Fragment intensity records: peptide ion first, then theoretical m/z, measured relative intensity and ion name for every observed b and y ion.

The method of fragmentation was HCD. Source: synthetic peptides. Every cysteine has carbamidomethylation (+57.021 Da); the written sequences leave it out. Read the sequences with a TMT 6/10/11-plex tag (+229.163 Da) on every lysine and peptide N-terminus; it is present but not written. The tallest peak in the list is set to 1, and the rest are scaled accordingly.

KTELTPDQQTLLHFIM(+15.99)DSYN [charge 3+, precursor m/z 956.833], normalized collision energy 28
(133.061, 0.256) <y1>
(294.218, 0.037) <b1^2+>
(296.124, 0.329) <y2>
(383.156, 0.037) <y3>
(409.263, 0.195) <b3^2+>
(465.805, 0.256) <b4^2+>
(498.183, 0.061) <y4>
(516.329, 0.988) <b5^2+>
(587.428, 0.037) <b1>
(622.369, 1.000) <b7^2+>
(645.218, 0.207) <y5>
(686.398, 0.232) <b8^2+>
(750.427, 0.317) <b9^2+>
(758.303, 0.073) <y6>
(800.951, 0.439) <b10^2+>
(857.493, 0.622) <b11^2+>
(905.371, 0.098) <y7>
(914.035, 0.866) <b12^2+>
(919.425, 0.122) <y15^2+>
(982.565, 0.512) <b13^2+>
(1031.650, 0.293) <b5>
(1042.430, 0.195) <y8>
(1056.099, 0.378) <b14^2+>
(1112.641, 0.378) <b15^2+>
(1155.514, 0.073) <y9>
(1186.158, 0.171) <b16^2+>
(1243.672, 0.146) <b17^2+>
(1287.188, 0.195) <b18^2+>
(1368.720, 0.049) <b19^2+>

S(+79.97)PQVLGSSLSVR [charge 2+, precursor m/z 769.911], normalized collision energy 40
(175.119, 1.000) <y1>
(274.187, 0.150) <y2>
(361.219, 0.120) <y3>
(397.169, 0.670) <b1>
(459.274, 0.020) <y9^2+>
(474.303, 0.090) <y4>
(571.830, 0.030) <y11^2+>
(622.280, 0.100) <b3>
(648.367, 0.080) <y6>
(705.389, 0.460) <y7>
(818.473, 0.470) <y8>
(834.432, 0.040) <b5>
(917.541, 0.280) <y9>
(1045.600, 0.130) <y10>
(1142.653, 0.840) <y11>

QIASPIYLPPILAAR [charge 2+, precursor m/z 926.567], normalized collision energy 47
(175.119, 0.250) <y1>
(246.156, 0.040) <y2>
(317.193, 0.050) <y3>
(358.229, 1.000) <b1>
(430.277, 0.040) <y4>
(471.313, 0.320) <b2>
(542.350, 0.220) <b3>
(543.361, 0.040) <y5>
(629.382, 0.190) <b4>
(640.414, 0.040) <y6>
(726.435, 0.010) <b5>
(737.467, 0.160) <y7>
(839.519, 0.100) <b6>
(850.551, 0.020) <y8>
(1002.582, 0.030) <b7>
(1013.614, 0.020) <y9>
(1223.751, 0.030) <y11>
(1310.783, 0.010) <y12>
(1381.820, 0.010) <y13>

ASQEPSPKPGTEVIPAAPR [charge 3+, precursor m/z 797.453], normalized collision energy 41
(175.119, 0.200) <y1>
(256.153, 0.040) <y5^2+>
(272.172, 0.270) <y2>
(301.207, 0.420) <b1>
(343.209, 0.100) <y3>
(388.239, 0.340) <b2>
(414.246, 0.040) <y4>
(511.299, 0.650) <y5>
(516.298, 0.550) <b3>
(624.383, 0.140) <y6>
(642.372, 0.390) <b8^2+>
(645.341, 0.910) <b4>
(690.898, 0.010) <b9^2+>
(719.409, 0.030) <b10^2+>
(723.451, 0.210) <y7>
(732.940, 0.030) <y12^2+>
(742.393, 0.120) <b5>
(769.933, 0.060) <b11^2+>
(781.467, 0.250) <y13^2+>
(824.983, 0.050) <y14^2+>
(829.425, 0.230) <b6>
(834.454, 0.400) <b12^2+>
(852.494, 0.100) <y8>
(873.509, 0.170) <y15^2+>
(883.988, 0.190) <b13^2+>
(938.031, 0.010) <y16^2+>
(940.530, 0.080) <b14^2+>
(953.541, 0.070) <y9>
(1010.563, 0.130) <y10>
(1024.575, 0.040) <b16^2+>
(1045.576, 0.030) <y18^2+>
(1107.616, 1.000) <y11>
(1108.620, 0.570) <b18^2+>
(1283.736, 0.030) <b8>
(1464.874, 0.020) <y12>
(1561.926, 0.050) <y13>
(1648.958, 0.020) <y14>
(1746.011, 0.030) <y15>

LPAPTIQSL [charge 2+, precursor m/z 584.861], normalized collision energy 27
(132.102, 0.120) <y1>
(219.134, 0.510) <y2>
(343.254, 0.170) <b1>
(347.193, 0.260) <y3>
(460.277, 0.020) <y4>
(511.344, 0.560) <b3>
(658.377, 0.090) <y6>
(709.445, 0.900) <b5>
(822.529, 1.000) <b6>
(826.467, 0.020) <y8>
(950.587, 0.460) <b7>

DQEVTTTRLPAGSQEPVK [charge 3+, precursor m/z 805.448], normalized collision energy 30
(286.702, 0.050) <y3^2+>
(345.197, 0.510) <b1>
(376.276, 0.490) <y1>
(473.256, 0.110) <b2>
(475.344, 0.050) <y2>
(571.324, 0.170) <y9^2+>
(572.397, 1.000) <y3>
(580.809, 0.470) <b8^2+>
(602.298, 0.290) <b3>
(627.866, 0.060) <y10^2+>
(637.351, 0.110) <b9^2+>
(701.367, 0.180) <b4>
(705.917, 0.060) <y11^2+>
(749.907, 0.070) <b12^2+>
(756.441, 0.070) <y12^2+>
(793.423, 0.130) <b13^2+>
(802.414, 0.180) <b5>
(806.965, 0.060) <y13^2+>
(903.462, 0.120) <b6>
(907.023, 0.290) <y15^2+>
(916.530, 0.070) <y6>
(921.973, 0.610) <b15^2+>
(970.500, 0.130) <b16^2+>
(971.544, 0.140) <y16^2+>
(973.552, 0.130) <y7>
(1004.510, 0.050) <b7>
(1020.034, 0.200) <b17^2+>
(1035.573, 0.360) <y17^2+>
(1141.641, 0.350) <y9>
(1254.725, 0.060) <y10>

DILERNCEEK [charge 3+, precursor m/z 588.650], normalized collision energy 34
(345.197, 0.530) <b1>
(376.276, 1.000) <y1>
(428.758, 0.220) <b5^2+>
(458.281, 0.330) <b2>
(505.318, 0.560) <y2>
(532.771, 0.330) <y6^2+>
(571.365, 0.310) <b3>
(630.316, 0.080) <b8^2+>
(634.361, 0.290) <y3>
(700.408, 0.380) <b4>
(710.377, 0.400) <y9^2+>
(794.392, 0.190) <y4>
(908.435, 0.190) <y5>

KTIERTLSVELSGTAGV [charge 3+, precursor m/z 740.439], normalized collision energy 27
(118.086, 0.208) <y1>
(175.108, 0.415) <y2>
(246.145, 0.283) <y3>
(347.193, 0.075) <y4>
(404.214, 0.075) <y5>
(491.246, 0.094) <y6>
(650.921, 0.057) <b7^2+>
(694.437, 0.094) <b8^2+>
(743.971, 0.189) <b9^2+>
(808.493, 0.660) <b10^2+>
(865.035, 0.660) <b11^2+>
(908.551, 0.603) <b12^2+>
(937.062, 0.509) <b13^2+>
(987.585, 1.000) <b14^2+>
(1023.104, 0.509) <b15^2+>
(1032.557, 0.057) <y11>
(1051.615, 0.396) <b16^2+>

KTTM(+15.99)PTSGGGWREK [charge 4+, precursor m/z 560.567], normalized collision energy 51
(294.218, 0.320) <b1^2+>
(344.742, 0.450) <b2^2+>
(376.276, 1.000) <y1>
(395.265, 0.860) <b3^2+>
(505.318, 0.860) <y2>
(509.785, 0.250) <y7^2+>
(553.301, 0.260) <y8^2+>
(587.428, 0.190) <b1>
(603.825, 0.170) <y9^2+>
(652.351, 0.330) <y10^2+>
(688.476, 0.120) <b2>
(789.523, 0.110) <b3>
(961.542, 0.060) <y6>
(1018.563, 0.120) <y7>
(1303.696, 0.280) <y10>

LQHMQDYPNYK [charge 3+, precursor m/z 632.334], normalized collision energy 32
(304.690, 0.170) <b3^2+>
(343.254, 0.040) <b1>
(370.210, 0.080) <b4^2+>
(375.721, 0.240) <y4^2+>
(376.276, 0.250) <y1>
(434.239, 0.170) <b5^2+>
(457.253, 0.040) <y5^2+>
(471.313, 0.150) <b2>
(491.753, 1.000) <b6^2+>
(539.339, 0.150) <y2>
(573.284, 0.150) <b7^2+>
(608.372, 0.250) <b3>
(621.811, 0.020) <b8^2+>
(653.382, 0.210) <y3>
(739.412, 0.110) <b4>
(750.435, 0.690) <y4>
(867.471, 0.030) <b5>
(913.498, 0.080) <y5>
(982.498, 0.120) <b6>
(1028.525, 0.040) <y6>
(1145.561, 0.080) <b7>
(1156.584, 0.020) <y7>